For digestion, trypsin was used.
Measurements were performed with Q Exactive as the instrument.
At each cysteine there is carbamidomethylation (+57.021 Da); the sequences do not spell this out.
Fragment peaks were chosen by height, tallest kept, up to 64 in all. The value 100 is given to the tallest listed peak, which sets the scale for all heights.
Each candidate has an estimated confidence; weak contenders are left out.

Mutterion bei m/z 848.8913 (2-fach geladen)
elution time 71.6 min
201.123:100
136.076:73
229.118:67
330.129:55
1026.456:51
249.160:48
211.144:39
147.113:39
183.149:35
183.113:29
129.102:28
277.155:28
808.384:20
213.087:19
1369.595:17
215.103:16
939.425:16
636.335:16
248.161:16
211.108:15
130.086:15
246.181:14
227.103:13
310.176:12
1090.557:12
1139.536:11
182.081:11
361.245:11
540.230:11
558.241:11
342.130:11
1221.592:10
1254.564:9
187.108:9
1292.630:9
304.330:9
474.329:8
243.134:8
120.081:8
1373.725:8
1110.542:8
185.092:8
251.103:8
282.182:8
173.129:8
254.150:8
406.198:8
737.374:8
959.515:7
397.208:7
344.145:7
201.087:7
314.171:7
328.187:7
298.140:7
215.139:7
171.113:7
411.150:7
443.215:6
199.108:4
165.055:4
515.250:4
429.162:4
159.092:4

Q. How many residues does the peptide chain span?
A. Length: 15 residues.

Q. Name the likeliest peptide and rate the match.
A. EVVDDISMGDNFEVK
Confidence in the match: confident, 99%

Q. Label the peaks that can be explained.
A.
m/z 147.113: y1
m/z 246.181: y2
m/z 636.335: y5
m/z 808.384: y7
m/z 939.425: y8
m/z 1026.456: y9
m/z 1139.536: y10
m/z 1254.564: y11
m/z 1369.595: y12
m/z 229.118: b2
m/z 328.187: b3
m/z 443.215: b4
m/z 558.241: b5
m/z 129.102: y1-H2O
m/z 130.086: y1-NH3
m/z 211.108: b2-H2O
m/z 310.176: b3-H2O
m/z 540.230: b5-H2O
m/z 201.123: a2
m/z 187.108: int(VD-CO)
m/z 215.103: int(VD)
m/z 314.171: int(VVD)
m/z 330.129: int(VDD)
m/z 344.145: int(DDI)
m/z 120.081: immonium F

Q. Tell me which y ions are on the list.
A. y1, y2, y5, y7, y8, y9, y10, y11 and y12.

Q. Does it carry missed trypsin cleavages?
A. Zero.